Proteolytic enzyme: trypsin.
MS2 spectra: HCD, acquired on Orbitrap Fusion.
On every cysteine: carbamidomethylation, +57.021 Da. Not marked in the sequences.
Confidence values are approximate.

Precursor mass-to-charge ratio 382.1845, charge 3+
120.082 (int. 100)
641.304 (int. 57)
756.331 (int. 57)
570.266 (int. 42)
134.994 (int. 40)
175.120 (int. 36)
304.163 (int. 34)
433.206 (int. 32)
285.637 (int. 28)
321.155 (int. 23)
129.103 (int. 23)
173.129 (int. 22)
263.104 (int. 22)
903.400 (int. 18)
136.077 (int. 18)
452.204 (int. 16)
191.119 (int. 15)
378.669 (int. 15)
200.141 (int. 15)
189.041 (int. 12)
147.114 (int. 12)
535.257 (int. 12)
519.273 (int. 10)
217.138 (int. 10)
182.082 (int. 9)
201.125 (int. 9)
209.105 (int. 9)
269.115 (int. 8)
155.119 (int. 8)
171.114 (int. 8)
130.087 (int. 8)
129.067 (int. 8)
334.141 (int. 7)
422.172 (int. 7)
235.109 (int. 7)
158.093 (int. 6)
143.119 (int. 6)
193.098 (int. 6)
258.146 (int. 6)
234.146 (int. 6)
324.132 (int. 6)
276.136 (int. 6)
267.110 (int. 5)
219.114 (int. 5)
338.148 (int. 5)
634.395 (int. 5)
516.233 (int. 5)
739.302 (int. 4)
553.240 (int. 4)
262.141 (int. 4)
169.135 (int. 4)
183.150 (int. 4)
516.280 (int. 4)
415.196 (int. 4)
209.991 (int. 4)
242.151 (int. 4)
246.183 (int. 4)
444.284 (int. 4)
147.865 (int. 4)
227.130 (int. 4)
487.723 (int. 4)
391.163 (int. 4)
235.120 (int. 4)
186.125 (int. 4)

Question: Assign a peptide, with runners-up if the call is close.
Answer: IGAFDAHEER (0.99)

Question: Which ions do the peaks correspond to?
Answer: 175.120 is y1, 304.163 is y2, 433.206 is y3, 570.266 is y4, 285.637 is y4++, 641.304 is y5, 321.155 is y5++, 756.331 is y6, 378.669 is y6++, 903.400 is y7, 452.204 is y7++, 487.723 is y8++, 516.233 is y9++, 171.114 is b2, 242.151 is b3, 158.093 is y1-NH3, 415.196 is y3-H2O, 553.240 is y4-NH3, 739.302 is y6-NH3, 143.119 is a2, 129.067 is internal-GA, 191.119 is internal-AF-CO, 209.105 is internal-AH, 219.114 is internal-AF, 235.109 is internal-FD-CO, 263.104 is internal-FD, 267.110 is internal-HE, 276.136 is internal-GAF, 324.132 is internal-DAH, 334.141 is internal-AFD, 338.148 is internal-AHE, 391.163 is internal-GAFD, 120.082 is immonium F

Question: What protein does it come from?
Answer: Small ribosomal subunit protein bS16 (RPS16, Q1Q247, Kuenenia stuttgartiensis), residues 20 to 29.

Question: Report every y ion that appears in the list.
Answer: y1, y2, y3, y4, y5, y6, y7, y8 and y9.

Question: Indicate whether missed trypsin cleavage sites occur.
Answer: None were missed.

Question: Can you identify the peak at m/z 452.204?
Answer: m/z 452.204 is assigned as y7++, that is, the last 7 residues (FDAHEER), charge 2+.